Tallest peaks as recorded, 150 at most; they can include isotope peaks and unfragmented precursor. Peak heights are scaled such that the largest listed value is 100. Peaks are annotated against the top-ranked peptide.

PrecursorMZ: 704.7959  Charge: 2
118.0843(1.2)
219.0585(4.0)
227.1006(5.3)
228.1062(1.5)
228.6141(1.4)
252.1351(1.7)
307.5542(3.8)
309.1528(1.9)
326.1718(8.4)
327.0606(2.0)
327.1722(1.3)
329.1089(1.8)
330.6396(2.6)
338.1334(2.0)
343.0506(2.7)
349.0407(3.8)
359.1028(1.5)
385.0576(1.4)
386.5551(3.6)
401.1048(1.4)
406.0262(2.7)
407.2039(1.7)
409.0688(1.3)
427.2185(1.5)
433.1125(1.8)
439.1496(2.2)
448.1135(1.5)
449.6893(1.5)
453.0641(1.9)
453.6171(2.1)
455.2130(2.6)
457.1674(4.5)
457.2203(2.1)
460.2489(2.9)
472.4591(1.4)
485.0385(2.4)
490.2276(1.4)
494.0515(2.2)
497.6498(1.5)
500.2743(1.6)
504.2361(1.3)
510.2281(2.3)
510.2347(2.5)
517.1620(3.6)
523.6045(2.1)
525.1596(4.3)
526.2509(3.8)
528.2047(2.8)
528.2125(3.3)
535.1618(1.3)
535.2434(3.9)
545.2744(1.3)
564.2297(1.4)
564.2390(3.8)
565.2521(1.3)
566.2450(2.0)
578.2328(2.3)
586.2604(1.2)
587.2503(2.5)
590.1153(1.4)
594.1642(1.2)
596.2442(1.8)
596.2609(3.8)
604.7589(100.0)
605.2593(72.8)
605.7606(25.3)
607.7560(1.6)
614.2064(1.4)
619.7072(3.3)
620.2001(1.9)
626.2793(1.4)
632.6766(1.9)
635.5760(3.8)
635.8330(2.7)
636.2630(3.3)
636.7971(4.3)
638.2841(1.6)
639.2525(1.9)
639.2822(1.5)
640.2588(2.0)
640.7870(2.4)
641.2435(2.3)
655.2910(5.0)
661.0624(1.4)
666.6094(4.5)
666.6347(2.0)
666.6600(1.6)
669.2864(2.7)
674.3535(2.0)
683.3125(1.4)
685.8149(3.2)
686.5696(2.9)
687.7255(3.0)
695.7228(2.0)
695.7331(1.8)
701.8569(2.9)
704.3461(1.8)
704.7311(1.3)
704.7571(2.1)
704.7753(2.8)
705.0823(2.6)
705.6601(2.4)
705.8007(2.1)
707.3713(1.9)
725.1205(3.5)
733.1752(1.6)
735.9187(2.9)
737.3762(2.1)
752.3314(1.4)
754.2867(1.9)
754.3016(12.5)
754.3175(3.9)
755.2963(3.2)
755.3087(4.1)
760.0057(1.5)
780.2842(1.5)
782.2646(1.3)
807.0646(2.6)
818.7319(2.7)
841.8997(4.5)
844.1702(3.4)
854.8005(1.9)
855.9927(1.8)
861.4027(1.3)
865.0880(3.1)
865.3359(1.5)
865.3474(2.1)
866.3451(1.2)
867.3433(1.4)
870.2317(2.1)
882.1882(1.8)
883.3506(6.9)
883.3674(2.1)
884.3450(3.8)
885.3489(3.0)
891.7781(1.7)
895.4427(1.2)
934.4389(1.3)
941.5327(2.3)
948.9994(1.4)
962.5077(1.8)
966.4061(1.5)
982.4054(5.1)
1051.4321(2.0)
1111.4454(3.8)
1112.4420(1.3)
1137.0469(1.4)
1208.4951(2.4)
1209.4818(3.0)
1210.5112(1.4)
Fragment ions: y4 = 457.1674, y5 +A = 528.2047, y7 +PE = 754.3016, y8 +E = 883.3506, y9 +V = 982.4054, y10 +E = 1111.4454, y11 +P = 1208.4951, y11 2+ = 604.7589, y12 2+ +E = 669.2864, b5 = 526.2509, b6 +E = 655.2910, b7 +P = 752.3314, b12 2+ = 638.2841, y4-H2O = 439.1496, y8-H2O = 865.3474, internal EP = 227.1006, internal PEV = 326.1718, internal EPEV = 455.2130, internal PEAHE = 564.2390, internal EP iso1 = 228.1062, internal PEV iso1 = 327.1722, y11 2+ iso1 = 605.2593, y11 2+ iso2 = 605.7606, y7 iso1 = 755.3087, y8-H2O iso1 = 866.3451, y10 iso1 = 1112.4420
Sequence: AEPEVEPEAHEGD (prob. 0.99)
Mass error: -1.3 ppm; Bonds covered: 10 of 12; Source protein: Hepatoma-derived growth factor (Hdgf, P51859); Location: 110-122; Neutral mass: 1407.577 Da; Residues whose order the peaks leave open: H10-G12

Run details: The origin of the sample is Mus musculus. Recorded for this sample: material: kidney; extract: endogenous peptide extract. Peptides analyzed as is, no protease digest. Which instrument? timsTOF HT.